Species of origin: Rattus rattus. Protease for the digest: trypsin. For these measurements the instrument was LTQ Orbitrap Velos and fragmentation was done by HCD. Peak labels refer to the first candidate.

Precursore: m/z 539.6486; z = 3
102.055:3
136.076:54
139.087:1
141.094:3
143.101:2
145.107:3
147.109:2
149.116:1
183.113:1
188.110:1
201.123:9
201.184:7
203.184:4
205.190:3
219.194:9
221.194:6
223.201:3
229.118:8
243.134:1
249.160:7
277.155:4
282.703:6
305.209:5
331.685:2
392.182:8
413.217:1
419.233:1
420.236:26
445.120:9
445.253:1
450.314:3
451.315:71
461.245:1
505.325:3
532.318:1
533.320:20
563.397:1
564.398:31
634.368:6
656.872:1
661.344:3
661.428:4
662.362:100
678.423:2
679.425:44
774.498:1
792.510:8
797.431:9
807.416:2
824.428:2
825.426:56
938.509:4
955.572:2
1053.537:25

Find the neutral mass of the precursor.
It comes to 1615.924 Da, via (m/z − 1.00728) × 3.

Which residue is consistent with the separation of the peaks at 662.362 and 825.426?
The residue matching the gap of 163.064 is tyrosine (Y), residue mass 163.063.

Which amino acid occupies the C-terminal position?
Lysine, written K.

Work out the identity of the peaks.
[(451.315, "y1"), (564.398, "y2"), (282.703, "y2^2"), (679.425, "y3"), (792.510, "y4"), (955.572, "y5"), (420.236, "b1"), (533.320, "b2"), (662.362, "b3"), (825.426, "b4"), (938.509, "b5"), (1053.537, "b6"), (774.498, "y4-H2O"), (807.416, "b4-H2O"), (505.325, "a2"), (634.368, "a3"), (797.431, "a4"), (201.123, "int. LD-CO"), (229.118, "int. LD"), (243.134, "int. LE"), (249.160, "int. YL-CO"), (277.155, "int. YL"), (392.182, "int. YLD"), (102.055, "Imm-E"), (136.076, "Imm-Y"), (305.209, "tag ion")]

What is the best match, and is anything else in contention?
(+304.21)-DLEYLDLK(+304.21)
How sure: almost certain, 99%

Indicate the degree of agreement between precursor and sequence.
The error is -2.6 ppm, given a calculated m/z of 539.6500.

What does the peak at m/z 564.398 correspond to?
At m/z 564.398 the ion is y2, which denotes the last 2 residues (LK), charge 1+.

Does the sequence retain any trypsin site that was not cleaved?
Missed cleavages: none.

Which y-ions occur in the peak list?
y1, y2, y3, y4 and y5.